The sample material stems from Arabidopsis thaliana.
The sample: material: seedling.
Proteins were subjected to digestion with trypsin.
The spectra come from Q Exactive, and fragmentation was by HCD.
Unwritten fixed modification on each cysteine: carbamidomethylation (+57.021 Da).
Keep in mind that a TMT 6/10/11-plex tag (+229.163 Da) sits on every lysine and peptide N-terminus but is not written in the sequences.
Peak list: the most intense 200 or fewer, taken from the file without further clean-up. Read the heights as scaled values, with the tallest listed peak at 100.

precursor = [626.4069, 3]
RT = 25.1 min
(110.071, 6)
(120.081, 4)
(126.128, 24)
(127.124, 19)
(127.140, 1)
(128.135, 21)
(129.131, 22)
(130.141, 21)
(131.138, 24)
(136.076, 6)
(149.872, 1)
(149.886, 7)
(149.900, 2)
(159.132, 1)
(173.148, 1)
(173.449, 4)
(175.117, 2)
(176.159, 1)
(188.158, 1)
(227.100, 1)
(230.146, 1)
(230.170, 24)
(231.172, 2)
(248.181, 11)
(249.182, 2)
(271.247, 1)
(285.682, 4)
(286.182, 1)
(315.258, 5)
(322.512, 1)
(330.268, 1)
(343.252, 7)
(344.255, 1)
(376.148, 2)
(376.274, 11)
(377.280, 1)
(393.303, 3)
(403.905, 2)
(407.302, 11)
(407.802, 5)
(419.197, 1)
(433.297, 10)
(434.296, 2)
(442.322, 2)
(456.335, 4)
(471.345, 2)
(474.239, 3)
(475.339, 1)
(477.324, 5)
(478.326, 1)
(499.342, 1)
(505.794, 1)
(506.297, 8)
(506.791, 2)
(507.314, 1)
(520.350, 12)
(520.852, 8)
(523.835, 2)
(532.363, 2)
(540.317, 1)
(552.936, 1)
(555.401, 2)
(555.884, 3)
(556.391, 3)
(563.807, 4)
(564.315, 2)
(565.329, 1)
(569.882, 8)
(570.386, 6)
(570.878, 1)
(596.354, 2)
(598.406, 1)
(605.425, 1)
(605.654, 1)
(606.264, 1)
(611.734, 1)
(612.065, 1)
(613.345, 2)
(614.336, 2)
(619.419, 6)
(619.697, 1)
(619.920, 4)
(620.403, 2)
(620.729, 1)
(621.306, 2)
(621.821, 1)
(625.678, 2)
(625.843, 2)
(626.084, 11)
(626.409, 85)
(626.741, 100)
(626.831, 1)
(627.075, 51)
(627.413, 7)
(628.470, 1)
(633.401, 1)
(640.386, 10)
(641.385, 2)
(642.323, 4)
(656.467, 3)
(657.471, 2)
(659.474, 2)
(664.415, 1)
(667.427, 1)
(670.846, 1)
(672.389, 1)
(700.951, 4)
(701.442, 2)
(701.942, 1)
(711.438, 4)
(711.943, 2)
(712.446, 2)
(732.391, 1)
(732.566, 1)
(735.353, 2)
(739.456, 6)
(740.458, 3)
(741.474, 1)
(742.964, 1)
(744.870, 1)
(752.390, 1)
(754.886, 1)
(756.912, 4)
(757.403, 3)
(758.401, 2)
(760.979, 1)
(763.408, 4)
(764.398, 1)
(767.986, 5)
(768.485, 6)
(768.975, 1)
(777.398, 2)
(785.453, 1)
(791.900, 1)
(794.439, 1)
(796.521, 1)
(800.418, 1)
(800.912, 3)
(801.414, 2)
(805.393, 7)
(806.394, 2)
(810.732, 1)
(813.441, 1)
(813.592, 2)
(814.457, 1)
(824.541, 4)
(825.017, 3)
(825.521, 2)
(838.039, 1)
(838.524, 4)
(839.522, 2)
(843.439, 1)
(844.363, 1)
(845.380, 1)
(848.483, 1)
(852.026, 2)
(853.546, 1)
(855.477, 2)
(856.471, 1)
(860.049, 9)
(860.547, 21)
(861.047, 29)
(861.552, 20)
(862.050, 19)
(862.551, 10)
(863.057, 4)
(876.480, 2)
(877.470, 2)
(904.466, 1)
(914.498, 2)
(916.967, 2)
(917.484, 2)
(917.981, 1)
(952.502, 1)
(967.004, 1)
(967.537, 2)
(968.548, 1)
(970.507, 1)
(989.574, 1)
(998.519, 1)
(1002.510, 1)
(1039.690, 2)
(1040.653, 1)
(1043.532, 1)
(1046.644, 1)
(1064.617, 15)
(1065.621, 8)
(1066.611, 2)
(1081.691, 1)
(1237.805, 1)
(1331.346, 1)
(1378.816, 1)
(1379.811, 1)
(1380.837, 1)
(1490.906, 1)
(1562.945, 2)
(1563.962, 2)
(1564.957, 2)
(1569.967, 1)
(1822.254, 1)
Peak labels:
- reporter, 126.128
- reporter, 127.124
- reporter, 127.140
- reporter, 128.135
- reporter, 129.131
- reporter, 130.141
- reporter, 131.138
- imm. Y, 136.076
- whole tag, 230.170
- whole tag iso1, 231.172
- a1+, 315.258
- b1+, 343.252
- b1+ iso1, 344.255
- y1+, 376.274
- y1+ iso1, 377.280
- b3++, 407.302
- b3++ iso1, 407.802
- b2+, 456.335
- y2+, 477.324
- y2+ iso1, 478.326
- b5++, 520.350
- b5++ iso1, 520.852
- b6++, 569.882
- b6++ iso1, 570.386
- b7++, 619.419
- b7++ iso1, 619.920
- p-H2O+++, 620.403
- p-NH3+++, 620.729
- p+++, 626.409
- p+++ iso1, 626.741
- p+++ iso2, 627.075
- p+++ iso3, 627.413
- y3+, 640.386
- y3+ iso1, 641.385
- b8++, 700.951
- y8++, 711.438
- y8++ iso1, 711.943
- y8++ iso2, 712.446
- y4+, 739.456
- y4+ iso1, 740.458
- b9-NH3++, 742.964
- y9++, 767.986
- y9++ iso1, 768.485
- b3+, 813.592
- y5+, 838.524
- y5+ iso1, 839.522
- b5+, 1039.690
- y7+, 1064.617
- y7+ iso1, 1065.621
Proposed peptides:
* ILKPEVVYTK: 99%
Theoretical neutral mass: 1876.2006 Da
Error: -0.9 ppm
Bonds covered: 8 of 9
Measured neutral mass: 1876.199 Da
Stretches of unproven order: P4-E5